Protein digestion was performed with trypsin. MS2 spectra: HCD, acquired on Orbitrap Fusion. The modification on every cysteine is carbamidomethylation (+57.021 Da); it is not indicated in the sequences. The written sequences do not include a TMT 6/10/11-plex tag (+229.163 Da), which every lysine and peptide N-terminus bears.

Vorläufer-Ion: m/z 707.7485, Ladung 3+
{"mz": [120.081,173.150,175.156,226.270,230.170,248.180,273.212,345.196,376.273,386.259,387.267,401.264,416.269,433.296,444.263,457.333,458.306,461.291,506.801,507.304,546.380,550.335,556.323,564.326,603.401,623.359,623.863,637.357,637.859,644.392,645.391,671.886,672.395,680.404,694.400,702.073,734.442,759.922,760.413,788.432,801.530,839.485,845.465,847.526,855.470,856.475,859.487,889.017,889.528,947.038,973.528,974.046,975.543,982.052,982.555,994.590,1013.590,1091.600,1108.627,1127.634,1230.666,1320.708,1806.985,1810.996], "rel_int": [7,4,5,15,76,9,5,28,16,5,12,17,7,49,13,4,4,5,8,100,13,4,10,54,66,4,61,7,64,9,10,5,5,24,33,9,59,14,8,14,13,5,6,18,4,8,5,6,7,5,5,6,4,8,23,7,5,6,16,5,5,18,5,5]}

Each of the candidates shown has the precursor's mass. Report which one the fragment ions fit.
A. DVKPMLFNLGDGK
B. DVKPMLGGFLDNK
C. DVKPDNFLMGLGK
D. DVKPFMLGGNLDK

Option C. How many b and y ions match? 10 for A, 8 for B, 23 for C and 9 for D.

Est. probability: 0.99
Annotated peaks: 376.273 y1; 433.296 y2; 546.380 y3; 603.401 y4; 734.442 y5; 847.526 y6; 994.590 y7; 1108.627 y8; 1320.708 y10; 839.485 y11 2+; 889.017 y12 2+; 345.196 b1; 444.263 b2; 801.530 b3; 401.264 b3 2+; 1013.590 b5; 507.304 b5 2+; 1127.634 b6; 564.326 b6 2+; 637.859 b7 2+; 694.400 b8 2+; 759.922 b9 2+; 788.432 b10 2+; 1091.600 y8-NH3; 416.269 a2; 702.073 precursor-NH3 3+; 457.333 VK internal; 120.081 immonium F; 230.170 intact tag